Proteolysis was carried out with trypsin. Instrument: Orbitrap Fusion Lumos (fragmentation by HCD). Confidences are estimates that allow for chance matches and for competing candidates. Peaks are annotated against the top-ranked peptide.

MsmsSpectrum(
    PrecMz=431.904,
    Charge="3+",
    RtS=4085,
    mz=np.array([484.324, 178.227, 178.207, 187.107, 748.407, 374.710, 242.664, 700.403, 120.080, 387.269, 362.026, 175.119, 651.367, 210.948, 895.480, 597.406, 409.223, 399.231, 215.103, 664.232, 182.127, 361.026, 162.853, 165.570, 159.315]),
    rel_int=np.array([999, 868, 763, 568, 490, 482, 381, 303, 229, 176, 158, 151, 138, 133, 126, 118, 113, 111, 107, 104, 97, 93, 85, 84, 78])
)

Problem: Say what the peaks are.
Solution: imm. F = 120.08, y1 = 175.12, a2 = 187.11, b2 = 215.10, y5++ = 374.71, b4 = 399.23, y3 = 409.22, y4 = 651.37, y5 = 748.41, y6 = 895.48

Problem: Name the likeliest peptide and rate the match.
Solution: {"DVIAFPK[GG]SFR": 0.99}

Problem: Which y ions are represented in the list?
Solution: y1, y3, y4, y5 and y6.

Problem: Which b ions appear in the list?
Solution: b2 and b4.

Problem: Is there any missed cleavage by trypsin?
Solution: No, none.

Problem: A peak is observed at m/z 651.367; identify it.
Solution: The peak at m/z 651.367 is assigned to y4, which represents the last 4 residues (KSFR), charge 1+.